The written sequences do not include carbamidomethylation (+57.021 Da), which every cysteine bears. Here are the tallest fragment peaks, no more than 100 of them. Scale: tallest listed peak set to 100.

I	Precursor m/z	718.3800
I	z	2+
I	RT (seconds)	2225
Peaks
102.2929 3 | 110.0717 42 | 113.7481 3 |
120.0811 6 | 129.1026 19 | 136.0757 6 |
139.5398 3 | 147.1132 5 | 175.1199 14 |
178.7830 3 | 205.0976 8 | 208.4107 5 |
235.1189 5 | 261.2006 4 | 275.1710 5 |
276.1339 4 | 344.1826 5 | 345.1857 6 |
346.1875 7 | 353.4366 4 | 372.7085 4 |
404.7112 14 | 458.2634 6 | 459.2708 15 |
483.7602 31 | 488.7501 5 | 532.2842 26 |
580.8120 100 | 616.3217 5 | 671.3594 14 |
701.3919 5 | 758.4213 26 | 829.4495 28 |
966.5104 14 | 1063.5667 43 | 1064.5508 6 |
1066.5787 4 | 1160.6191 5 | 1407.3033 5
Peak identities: 175.1199 (y1 +R) | 701.3919 (y7) | 758.4213 (y8 +G) | 829.4495 (y9 +A) | 966.5104 (y10 +H) | 483.7602 (y10^2) | 1063.5667 (y11 +P) | 532.2842 (y11^2) | 1160.6191 (y12 +P) | 580.8120 (y12^2) | 616.3217 (y13^2 +A) | 205.0976 (b2 +FG) | 276.1339 (b3 +A) | 235.1189 (int PH) | 110.0717 (H immonium) | 120.0811 (F immonium)
Best match: FGAPPHAGGGIGLER (probable, 90%)
Molecular formula: C64H98N20O18; Intensity explained: 71%; Backbone bonds with an ion: 8 of 14; Protein match: Aspartate--tRNA ligase, cytoplasmic (DARS1, P14868); Taxon: Homo sapiens; Measured neutral mass: 1434.745 Da; Stretches of unproven order: F1-G2, G9-E14

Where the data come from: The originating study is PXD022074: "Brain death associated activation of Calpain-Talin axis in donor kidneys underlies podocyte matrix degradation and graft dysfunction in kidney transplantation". Organism: Homo sapiens. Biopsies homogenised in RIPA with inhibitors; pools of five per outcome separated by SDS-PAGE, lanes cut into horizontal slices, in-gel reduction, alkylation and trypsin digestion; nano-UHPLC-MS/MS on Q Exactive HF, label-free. Recorded for this sample: run type: fraction series; material: kidney cortex biopsy, pooled; fraction: gel slice 13. The peptides result from digestion with trypsin. MS used: Q Exactive HF.